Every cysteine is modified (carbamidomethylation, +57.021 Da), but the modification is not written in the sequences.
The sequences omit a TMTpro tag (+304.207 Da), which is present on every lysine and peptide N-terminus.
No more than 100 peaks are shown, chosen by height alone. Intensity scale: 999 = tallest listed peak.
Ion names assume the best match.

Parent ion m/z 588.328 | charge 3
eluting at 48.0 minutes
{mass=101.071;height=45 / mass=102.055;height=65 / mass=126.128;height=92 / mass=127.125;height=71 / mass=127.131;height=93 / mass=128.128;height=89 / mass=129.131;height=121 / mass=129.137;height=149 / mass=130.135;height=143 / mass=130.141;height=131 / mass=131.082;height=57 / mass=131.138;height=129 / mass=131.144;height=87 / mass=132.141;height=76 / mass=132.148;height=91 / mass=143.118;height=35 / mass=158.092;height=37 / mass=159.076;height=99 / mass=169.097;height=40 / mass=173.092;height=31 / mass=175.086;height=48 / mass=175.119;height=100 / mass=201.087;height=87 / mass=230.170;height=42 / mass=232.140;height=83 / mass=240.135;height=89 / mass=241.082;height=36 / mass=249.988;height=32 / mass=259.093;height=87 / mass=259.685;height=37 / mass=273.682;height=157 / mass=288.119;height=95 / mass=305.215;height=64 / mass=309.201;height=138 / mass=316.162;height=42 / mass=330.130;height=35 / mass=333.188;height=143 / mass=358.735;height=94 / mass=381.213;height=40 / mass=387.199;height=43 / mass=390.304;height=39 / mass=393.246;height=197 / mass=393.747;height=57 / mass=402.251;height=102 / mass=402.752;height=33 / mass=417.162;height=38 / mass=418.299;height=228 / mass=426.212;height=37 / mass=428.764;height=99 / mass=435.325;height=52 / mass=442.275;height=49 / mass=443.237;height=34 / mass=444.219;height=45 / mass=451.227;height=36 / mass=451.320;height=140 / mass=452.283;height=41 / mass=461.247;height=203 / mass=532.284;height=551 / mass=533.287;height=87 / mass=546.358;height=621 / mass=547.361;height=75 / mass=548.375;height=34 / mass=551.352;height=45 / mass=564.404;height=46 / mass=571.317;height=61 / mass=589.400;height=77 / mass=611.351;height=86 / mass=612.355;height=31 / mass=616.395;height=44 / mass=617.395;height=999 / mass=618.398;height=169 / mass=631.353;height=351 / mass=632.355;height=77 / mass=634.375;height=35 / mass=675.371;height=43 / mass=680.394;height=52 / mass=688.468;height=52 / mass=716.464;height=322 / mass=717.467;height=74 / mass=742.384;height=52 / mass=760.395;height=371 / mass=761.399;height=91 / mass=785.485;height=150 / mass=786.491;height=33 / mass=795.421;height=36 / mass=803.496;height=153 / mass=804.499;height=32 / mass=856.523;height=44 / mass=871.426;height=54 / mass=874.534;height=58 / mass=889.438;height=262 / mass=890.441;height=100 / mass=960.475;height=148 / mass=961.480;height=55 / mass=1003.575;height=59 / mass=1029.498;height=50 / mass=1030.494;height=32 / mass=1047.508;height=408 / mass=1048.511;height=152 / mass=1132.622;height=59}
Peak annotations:
175.119 → y1 +R
232.140 → y2 +G
333.188 → y3 +T
461.247 → y4 +Q
532.284 → y5 +A
631.353 → y6 +V
760.395 → y7 +E
889.438 → y8 +E
960.475 → y9 +A
1047.508 → y10 +S
418.299 → b1 +L
546.358 → b2 +Q
617.395 → b3 +A
716.464 → b4 +V
803.496 → b5 +S
874.534 → b6 +A
1003.575 → b7 +E
1132.622 → b8 +E
158.092 → y1-17
316.162 → y3-17
443.237 → y4-18
444.219 → y4-17
742.384 → y7-18
871.426 → y8-18
1029.498 → y10-18
785.485 → b5-18
856.523 → b6-18
390.304 → a1
688.468 → a4
131.082 → int. SA-28
159.076 → int. SA
173.092 → int. AE-28
201.087 → int. AE
241.082 → int. EE-18
259.093 → int. EE
288.119 → int. SAE
330.130 → int. AEE
417.162 → int. SAEE
101.071 → immonium Q
102.055 → immonium E
305.215 → whole tag
126.128 → reporter ion
127.125 → reporter ion
127.131 → reporter ion
128.128 → reporter ion
129.131 → reporter ion
129.137 → reporter ion
130.135 → reporter ion
130.141 → reporter ion
131.138 → reporter ion
131.144 → reporter ion
132.141 → reporter ion
132.148 → reporter ion
533.287 → y5 iso1
547.361 → b2 iso1
618.398 → b3 iso1
632.355 → y6 iso1
717.467 → b4 iso1
761.399 → y7 iso1
786.491 → b5-18 iso1
804.499 → b5 iso1
890.441 → y8 iso1
961.480 → y9 iso1
1030.494 → y10-18 iso1
1048.511 → y10 iso1
Interpretation: LQAVSAEEVAQTGR 0.99
PTMs: only the fixed ones
Explained intensity: 80%
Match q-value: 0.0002
Neutral mass: 1761.962 Da

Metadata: Origin (species): Mus musculus. Sample details: material: heart. For digestion, trypsin was used. Fragment spectra were generated by HCD and measured on Orbitrap Fusion Lumos.